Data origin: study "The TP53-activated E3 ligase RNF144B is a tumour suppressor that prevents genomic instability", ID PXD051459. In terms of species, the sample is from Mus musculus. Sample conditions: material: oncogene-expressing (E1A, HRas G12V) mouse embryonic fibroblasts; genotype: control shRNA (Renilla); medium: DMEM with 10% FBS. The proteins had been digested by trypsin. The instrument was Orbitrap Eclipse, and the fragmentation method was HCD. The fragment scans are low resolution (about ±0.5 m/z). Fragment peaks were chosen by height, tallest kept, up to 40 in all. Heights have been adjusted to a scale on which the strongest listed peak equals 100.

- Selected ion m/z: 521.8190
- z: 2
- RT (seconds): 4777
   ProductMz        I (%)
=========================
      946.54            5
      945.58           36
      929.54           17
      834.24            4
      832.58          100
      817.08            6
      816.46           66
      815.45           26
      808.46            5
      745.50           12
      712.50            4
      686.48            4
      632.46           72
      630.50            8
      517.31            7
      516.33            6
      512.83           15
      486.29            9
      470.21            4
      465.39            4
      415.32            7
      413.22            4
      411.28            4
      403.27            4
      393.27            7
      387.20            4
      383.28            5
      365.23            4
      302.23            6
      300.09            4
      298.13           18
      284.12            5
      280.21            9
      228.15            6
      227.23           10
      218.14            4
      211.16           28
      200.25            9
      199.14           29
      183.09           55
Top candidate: PLSLPGFLAK
Match probability: 99%
Could also be: n/a
Modified residues: none
Molecular formula: C51H83N11O12
Calculated monoisotopic mass: 1041.6223 Da
Error: +1.1 ppm
Backbone bonds with an ion: 6 of 9
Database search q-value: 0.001
Source protein: Adenosine deaminase (Ada, P03958)
Position in protein: 55-64
Neutral mass: 1041.623 Da
Peak labels: 183.09 a2, 211.16 b2, 218.14 y2, 280.21 b3-H2O, 298.13 b3, 383.28 a4, 393.27 b4-H2O, 411.28 b4, 512.83 precursor-H2O^2+, 517.31 y5-H2O, 632.46 y6, 712.50 b7, 745.50 y7, 808.46 b8-NH3, 815.45 y8-NH3, 832.58 y8, 945.58 y9, 946.54 y9 iso1